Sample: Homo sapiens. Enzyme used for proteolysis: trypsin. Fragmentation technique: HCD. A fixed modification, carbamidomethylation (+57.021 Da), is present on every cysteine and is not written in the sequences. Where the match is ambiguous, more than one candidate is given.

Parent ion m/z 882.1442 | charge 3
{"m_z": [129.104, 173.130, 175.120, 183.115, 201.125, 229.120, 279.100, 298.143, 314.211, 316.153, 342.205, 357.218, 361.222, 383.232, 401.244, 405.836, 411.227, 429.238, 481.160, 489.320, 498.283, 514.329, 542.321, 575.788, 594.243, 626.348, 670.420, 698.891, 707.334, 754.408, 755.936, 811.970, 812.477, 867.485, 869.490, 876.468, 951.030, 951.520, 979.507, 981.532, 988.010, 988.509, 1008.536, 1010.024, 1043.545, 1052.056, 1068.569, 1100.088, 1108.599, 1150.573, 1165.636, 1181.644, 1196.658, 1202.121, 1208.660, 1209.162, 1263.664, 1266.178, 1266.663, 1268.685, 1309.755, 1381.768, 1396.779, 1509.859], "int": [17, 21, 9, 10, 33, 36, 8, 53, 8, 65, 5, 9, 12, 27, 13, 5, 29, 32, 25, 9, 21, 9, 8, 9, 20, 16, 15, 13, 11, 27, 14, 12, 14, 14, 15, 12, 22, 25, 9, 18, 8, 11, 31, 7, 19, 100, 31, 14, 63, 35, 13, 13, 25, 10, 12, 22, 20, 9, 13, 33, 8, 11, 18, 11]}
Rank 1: LDSLLSDYDILSLSNIQQHSVRK
Match probability: 99%
Other possibilities: none in contention
Formula: C115H190N32O39 | Calculated mass: 2643.3868 Da | Precursor mass error: +9.1 ppm | Organism: Homo sapiens | Order taken from the database: S14-H19, S20-K23
Assigned peaks: y(18)++ (1052.056); b(3) (316.153); y(19)++ (1108.599); b(3)-H2O (298.143); b(2) (229.120); a(2) (201.125); b(4) (429.238); y(17)++ (1008.536); b(4)-H2O (411.227); internal SDYD (481.160); y(10) (1196.658); y(16)++ (951.030); y(21)++ isotope (1209.162); y(18)-NH3++ (1043.545); y(12) (1396.779); y(1)-H2O (129.104); y(15)++ (869.490); y(19)-NH3++ (1100.088); y(14)++ isotope (812.477); a(4) (401.244); y(12)++ (698.891); p-NH3+++ (876.468); y(14)++ (811.970); y(21)++ (1208.660); y(13) (1509.859); y(4) (489.320); a(5) (514.329); y(22)++ (1266.178); internal SLL (314.211); b(5) (542.321); y(11) (1309.755); internal DY (279.100); internal DIL (342.205)